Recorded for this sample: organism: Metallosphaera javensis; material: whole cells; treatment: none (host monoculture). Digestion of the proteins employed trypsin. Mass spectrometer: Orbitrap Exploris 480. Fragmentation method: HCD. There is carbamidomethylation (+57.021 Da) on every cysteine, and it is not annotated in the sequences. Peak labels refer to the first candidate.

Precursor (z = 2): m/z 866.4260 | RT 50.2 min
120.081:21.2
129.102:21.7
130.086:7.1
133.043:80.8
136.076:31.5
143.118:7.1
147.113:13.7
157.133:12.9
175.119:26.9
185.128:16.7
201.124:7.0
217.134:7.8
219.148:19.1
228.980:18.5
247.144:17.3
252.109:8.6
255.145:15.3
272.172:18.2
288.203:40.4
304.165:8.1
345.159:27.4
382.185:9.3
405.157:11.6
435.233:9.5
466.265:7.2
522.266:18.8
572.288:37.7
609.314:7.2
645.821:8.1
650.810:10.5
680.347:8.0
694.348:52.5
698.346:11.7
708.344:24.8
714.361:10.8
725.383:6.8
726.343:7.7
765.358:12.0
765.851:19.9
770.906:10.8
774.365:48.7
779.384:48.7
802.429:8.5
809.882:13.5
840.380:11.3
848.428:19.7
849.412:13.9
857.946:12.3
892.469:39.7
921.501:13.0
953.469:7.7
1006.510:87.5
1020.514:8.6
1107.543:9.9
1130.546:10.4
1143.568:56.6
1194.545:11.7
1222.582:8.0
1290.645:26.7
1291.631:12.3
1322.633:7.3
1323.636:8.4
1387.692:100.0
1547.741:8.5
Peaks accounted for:
| m/z | ion |
|---|---|
| 175.119 | y1 +R |
| 272.172 | y2 +P |
| 435.233 | y3 +Y |
| 522.266 | y4 +S |
| 708.344 | y5 +W |
| 779.384 | y6 +A |
| 892.469 | y7 +I |
| 1006.510 | y8 +N |
| 1143.568 | y9 +H |
| 572.288 | y9++ |
| 1290.645 | y10 +F |
| 645.821 | y10++ |
| 1387.692 | y11 +P |
| 694.348 | y11++ |
| 774.365 | y12++ +C |
| 809.882 | y13++ +A |
| 185.128 | b2 +IA |
| 345.159 | b3 +C |
| 726.343 | b6 +PFH |
| 840.380 | b7 +N |
| 953.469 | b8 +I |
| 255.145 | y2-NH3 |
| 765.358 | y12-H2O++ |
| 765.851 | y12-NH3++ |
| 157.133 | a2 |
| 698.346 | a6 |
| 252.109 | internal HN |
| 382.185 | internal PFH |
| 405.157 | internal CPF |
| 609.314 | internal PFHNI |
| 680.347 | internal PFHNIA |
| 120.081 | F immonium |
| 133.043 | C(cam) immonium |
| 136.076 | Y immonium |
Rank 1: IACPFHNIAWSYPR
Probability correct: 0.99
Modifications: only the fixed ones; Chemical formula: C81H114N22O19S; Calculated mass: 1730.8351 Da; Mass error: +1.3 ppm; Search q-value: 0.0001; Order not fixed by the main ion series: none